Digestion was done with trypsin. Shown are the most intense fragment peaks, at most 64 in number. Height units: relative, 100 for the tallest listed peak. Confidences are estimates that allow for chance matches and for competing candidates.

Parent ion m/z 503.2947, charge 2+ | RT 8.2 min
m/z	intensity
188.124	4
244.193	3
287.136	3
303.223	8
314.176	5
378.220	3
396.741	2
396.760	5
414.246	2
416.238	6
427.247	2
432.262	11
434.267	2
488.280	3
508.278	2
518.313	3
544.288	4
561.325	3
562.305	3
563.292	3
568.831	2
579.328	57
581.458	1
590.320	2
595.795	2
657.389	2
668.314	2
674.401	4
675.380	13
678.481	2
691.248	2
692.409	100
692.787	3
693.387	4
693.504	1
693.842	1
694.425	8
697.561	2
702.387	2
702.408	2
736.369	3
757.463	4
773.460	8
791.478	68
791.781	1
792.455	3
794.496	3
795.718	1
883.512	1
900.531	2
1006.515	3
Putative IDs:
- DVVLFEKR: very strong, 99%
Modifications: none | Elemental formula: C46H76N12O13 | Theoretical neutral mass: 1004.5655 Da | Matched intensity: 73% | Bond coverage: 5 of 7 | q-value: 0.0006 | Precursor neutral mass: 1004.575 Da
Fragment matches: [(314.176, "b3"), (414.246, "y3-H2O"), (416.238, "b7^2+"), (427.247, "b4"), (432.262, "y3"), (561.325, "y4-H2O"), (562.305, "y4-NH3"), (579.328, "y4"), (674.401, "y5-H2O"), (675.380, "y5-NH3"), (692.409, "y5"), (773.460, "y6-H2O"), (791.478, "y6")]